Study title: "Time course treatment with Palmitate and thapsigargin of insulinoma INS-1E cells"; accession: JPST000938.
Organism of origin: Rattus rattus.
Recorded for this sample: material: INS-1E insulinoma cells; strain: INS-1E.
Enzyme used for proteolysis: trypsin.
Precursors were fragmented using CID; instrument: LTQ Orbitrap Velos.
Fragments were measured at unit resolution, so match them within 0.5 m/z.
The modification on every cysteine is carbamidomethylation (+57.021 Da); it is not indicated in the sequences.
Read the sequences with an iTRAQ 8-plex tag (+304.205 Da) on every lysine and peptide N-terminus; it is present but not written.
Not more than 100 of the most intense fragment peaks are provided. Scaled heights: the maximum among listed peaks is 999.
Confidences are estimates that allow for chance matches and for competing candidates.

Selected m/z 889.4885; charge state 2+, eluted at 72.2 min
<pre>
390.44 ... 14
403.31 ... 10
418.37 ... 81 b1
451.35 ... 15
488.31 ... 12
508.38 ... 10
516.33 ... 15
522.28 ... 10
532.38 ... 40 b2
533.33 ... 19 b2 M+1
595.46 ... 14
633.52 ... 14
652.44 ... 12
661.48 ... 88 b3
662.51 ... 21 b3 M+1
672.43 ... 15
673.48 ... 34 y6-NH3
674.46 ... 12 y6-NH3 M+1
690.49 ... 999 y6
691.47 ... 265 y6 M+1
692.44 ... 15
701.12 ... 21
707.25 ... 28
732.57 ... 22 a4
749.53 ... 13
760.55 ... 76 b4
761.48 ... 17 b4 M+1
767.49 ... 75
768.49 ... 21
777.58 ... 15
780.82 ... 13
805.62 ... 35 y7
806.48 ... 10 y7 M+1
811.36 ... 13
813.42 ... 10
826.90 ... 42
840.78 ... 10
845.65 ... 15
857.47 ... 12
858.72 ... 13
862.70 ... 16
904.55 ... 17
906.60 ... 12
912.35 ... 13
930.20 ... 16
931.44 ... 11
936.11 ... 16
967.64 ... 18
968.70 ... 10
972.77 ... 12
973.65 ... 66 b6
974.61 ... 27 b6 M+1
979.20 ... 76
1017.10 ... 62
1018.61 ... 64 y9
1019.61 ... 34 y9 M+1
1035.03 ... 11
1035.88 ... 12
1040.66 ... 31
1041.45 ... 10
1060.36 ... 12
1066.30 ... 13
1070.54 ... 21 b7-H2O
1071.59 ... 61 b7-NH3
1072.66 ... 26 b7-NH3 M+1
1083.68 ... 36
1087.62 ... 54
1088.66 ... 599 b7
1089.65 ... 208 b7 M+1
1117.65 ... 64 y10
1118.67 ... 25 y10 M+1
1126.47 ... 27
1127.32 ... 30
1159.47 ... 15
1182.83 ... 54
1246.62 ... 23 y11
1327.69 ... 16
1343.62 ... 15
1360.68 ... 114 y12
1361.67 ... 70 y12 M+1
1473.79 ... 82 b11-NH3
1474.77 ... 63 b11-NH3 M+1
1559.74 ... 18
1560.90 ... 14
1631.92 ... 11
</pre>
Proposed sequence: INEVNVDPAAYLR (99%)
Modified residues: only the fixed ones; Formula: C72[13C]7H128N21[15N]O24; Calculated mass: 1776.9677 Da; Mass error: -3.0 ppm; Intensity explained: 74%; Bond coverage: 6 of 12; Protein: DSN1 component of MIS12 kinetochore complex (Dsn1, A0A8I6AFX7); Position in protein: 251-263; Neutral mass: 1776.962 Da